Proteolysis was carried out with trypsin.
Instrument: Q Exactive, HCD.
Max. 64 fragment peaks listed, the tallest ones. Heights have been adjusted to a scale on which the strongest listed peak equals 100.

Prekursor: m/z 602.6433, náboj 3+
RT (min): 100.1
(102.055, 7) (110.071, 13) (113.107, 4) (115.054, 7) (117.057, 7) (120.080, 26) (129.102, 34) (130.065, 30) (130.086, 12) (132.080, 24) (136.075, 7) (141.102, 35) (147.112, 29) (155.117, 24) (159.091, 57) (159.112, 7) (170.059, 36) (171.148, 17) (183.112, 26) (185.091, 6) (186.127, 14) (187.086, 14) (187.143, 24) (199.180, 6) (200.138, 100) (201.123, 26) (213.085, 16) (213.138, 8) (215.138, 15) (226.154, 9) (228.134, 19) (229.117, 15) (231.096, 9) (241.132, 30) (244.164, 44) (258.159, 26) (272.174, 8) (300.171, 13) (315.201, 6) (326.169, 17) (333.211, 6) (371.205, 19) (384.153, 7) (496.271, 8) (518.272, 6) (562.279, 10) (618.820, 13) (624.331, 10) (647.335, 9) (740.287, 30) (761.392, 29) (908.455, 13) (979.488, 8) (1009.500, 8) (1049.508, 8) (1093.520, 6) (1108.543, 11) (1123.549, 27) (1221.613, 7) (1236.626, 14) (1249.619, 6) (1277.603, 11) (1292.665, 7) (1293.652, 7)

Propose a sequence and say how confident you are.
WVDIALECERYLAPK
Assignment confidence: secure, 99%

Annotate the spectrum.
y1	147.11
y2	244.16
y3	315.20
y8	979.49
y9	1108.54
y10	1221.61
y11	1292.67
y1-H2O	129.10
y1-NH3	130.09
y2-H2O	226.15
a2	258.16
immonium E	102.06
immonium Y	136.08
immonium W	159.09